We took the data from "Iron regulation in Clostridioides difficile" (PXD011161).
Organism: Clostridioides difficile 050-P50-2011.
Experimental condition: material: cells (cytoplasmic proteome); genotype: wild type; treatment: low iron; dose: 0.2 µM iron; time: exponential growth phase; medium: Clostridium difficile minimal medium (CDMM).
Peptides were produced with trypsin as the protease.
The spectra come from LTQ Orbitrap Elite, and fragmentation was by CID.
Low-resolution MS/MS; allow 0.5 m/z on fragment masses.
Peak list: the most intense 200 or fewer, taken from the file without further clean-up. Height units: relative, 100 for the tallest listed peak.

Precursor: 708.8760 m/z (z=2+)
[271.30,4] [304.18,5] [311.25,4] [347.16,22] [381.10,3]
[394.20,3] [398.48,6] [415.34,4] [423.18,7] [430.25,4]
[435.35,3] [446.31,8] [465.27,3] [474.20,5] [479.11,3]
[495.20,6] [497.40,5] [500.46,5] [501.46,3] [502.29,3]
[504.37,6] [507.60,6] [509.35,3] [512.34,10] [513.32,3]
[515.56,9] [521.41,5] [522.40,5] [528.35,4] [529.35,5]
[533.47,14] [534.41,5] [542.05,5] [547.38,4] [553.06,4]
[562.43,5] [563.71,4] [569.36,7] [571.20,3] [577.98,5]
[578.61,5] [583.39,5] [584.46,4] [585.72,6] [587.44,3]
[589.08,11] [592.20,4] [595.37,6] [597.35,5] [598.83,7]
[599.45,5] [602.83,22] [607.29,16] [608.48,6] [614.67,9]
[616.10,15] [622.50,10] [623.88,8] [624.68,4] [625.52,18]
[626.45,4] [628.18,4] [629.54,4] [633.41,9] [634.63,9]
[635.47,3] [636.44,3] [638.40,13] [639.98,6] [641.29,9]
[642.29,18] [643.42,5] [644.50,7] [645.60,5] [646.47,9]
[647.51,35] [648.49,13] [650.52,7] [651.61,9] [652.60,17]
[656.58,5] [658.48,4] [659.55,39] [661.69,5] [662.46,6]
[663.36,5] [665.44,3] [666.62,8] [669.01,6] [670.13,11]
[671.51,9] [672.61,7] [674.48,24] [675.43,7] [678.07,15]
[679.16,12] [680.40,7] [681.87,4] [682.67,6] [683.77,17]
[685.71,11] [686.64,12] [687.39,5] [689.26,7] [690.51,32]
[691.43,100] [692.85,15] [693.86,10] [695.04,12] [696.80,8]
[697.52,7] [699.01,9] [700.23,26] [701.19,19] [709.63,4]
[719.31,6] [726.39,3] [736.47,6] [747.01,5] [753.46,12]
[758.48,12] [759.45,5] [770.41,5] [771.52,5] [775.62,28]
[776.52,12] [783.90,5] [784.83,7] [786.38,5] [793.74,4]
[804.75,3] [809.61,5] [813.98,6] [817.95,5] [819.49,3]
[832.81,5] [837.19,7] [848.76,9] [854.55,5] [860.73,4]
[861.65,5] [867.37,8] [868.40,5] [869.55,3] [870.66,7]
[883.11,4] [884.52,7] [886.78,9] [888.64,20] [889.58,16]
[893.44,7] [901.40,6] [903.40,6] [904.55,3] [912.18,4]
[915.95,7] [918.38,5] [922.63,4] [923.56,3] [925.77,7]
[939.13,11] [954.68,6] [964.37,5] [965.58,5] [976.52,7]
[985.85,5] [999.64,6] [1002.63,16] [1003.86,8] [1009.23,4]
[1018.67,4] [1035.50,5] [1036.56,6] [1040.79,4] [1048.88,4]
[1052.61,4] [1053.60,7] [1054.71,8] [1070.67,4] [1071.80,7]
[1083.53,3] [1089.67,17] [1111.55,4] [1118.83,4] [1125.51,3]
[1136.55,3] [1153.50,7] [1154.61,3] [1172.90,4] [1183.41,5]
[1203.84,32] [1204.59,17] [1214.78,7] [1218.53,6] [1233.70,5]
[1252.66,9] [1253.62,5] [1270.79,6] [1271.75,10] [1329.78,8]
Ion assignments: [(311.25, "b3-NH3"), (415.34, "b4"), (446.31, "y4"), (512.34, "b5-NH3"), (513.32, "b5-NH3 isotope"), (529.35, "b5"), (533.47, "y5"), (534.41, "y5 isotope"), (642.29, "b6"), (643.42, "b6 isotope"), (647.51, "y6"), (648.49, "y6 isotope"), (659.55, "y12++"), (700.23, "p-H2O++"), (753.46, "b7-NH3"), (758.48, "y7-NH3"), (759.45, "y7-NH3 isotope"), (770.41, "b7"), (775.62, "y7"), (776.52, "y7 isotope"), (884.52, "b8"), (888.64, "y8"), (1002.63, "y9"), (1052.61, "b10-H2O"), (1053.60, "b10-NH3"), (1070.67, "b10"), (1089.67, "y10"), (1203.84, "y11"), (1252.66, "b12-H2O"), (1253.62, "b12-H2O isotope"), (1270.79, "b12")]
Peptide: VNNSNLQNSVTVK (confidence 99%)
Modified residues: none | Elemental formula: C58H101N19O22 | Calculated monoisotopic mass: 1415.7369 Da | Precursor mass error: +0.4 ppm | Share of listed intensity explained: 24% | Cleavages seen: 11 of 12 | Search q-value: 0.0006 | Precursor neutral mass: 1415.737 Da | Order not shown by the fragments: T11-V12